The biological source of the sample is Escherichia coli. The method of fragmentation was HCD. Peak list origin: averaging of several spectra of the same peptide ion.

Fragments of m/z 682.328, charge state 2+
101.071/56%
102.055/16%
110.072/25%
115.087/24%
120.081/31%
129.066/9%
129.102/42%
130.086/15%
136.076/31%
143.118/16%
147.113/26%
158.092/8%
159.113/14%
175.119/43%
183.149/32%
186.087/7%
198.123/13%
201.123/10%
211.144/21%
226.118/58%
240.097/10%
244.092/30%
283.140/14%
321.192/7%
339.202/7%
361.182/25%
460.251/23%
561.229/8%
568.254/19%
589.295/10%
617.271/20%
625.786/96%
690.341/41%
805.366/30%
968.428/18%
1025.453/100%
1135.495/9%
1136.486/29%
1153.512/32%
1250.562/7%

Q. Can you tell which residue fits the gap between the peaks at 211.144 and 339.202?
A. The peaks are 128.058 apart, matching glutamine (Q) with residue mass 128.059.

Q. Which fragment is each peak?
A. [(1025.45, "y9"), (625.79, "y11++"), (226.12, "internal PQ"), (101.07, "immonium Q"), (175.12, "y1"), (690.34, "y6"), (183.15, "a2"), (1153.51, "y10"), (136.08, "immonium Y"), (805.37, "y7"), (1136.49, "y10-NH3"), (361.18, "y3"), (460.25, "y4"), (211.14, "b2"), (617.27, "y11-NH3++"), (568.25, "y10-H2O++"), (968.43, "y8"), (102.06, "immonium E"), (283.14, "internal PQG"), (198.12, "internal PQ-CO"), (589.30, "y5"), (1135.50, "y10-H2O"), (158.09, "y1-NH3"), (561.23, "internal PQGYD"), (339.20, "b3"), (1250.56, "y11"), (321.19, "b3-H2O"), (186.09, "internal QG")]

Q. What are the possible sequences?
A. LPQGYDTEVGER (99%)

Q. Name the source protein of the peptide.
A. Multidrug resistance-like ATP-binding protein MdlA (mdlA, P77265), residues 458 to 469.